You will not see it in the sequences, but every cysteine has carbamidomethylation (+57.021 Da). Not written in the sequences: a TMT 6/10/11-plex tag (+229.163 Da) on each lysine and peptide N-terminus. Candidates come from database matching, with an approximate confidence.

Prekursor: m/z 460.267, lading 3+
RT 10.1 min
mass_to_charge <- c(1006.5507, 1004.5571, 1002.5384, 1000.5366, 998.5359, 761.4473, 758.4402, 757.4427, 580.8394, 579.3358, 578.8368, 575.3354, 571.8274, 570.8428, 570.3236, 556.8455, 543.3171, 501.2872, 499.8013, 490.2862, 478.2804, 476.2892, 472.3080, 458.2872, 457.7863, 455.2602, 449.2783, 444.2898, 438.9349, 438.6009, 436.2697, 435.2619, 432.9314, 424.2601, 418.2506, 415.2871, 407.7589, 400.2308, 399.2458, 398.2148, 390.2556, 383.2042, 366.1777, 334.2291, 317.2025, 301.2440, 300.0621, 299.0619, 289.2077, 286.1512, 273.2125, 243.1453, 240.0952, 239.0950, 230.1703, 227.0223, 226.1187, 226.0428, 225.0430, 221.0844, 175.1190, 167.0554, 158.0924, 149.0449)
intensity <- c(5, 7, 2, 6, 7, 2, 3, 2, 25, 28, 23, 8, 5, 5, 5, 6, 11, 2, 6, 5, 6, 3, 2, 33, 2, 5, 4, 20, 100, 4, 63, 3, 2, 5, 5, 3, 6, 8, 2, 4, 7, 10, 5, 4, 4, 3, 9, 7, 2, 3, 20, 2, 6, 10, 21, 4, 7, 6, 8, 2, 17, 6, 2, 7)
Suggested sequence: STM(+15.99)GKPQR
How sure: high
Monoisotopic mass: 1377.7804 Da
Matched intensity: 32%
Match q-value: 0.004
Residues the ladder does not order: G4-K5, P6-Q7
Annotation: precursor-CH4SO³⁺ = 438.9349; tag ion = 230.1703; y1 = 175.1190; y3-NH3 = 383.2042; y3 = 400.2308; a2 = 390.2556; y5²⁺ = 407.7589; b2 = 418.2506; b5²⁺ = 490.2862; b1 = 317.2025; y2-NH3 = 286.1512; y1-NH3 = 158.0924; a1 = 289.2077; y5-NH3²⁺ = 399.2458; b3-CH4SO = 501.2872

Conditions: Organism of origin: Rattus norvegicus. The sample: material: whole brain. Digestion of the proteins employed trypsin. Mass spectrometer: Orbitrap Fusion. Fragmentation method: HCD.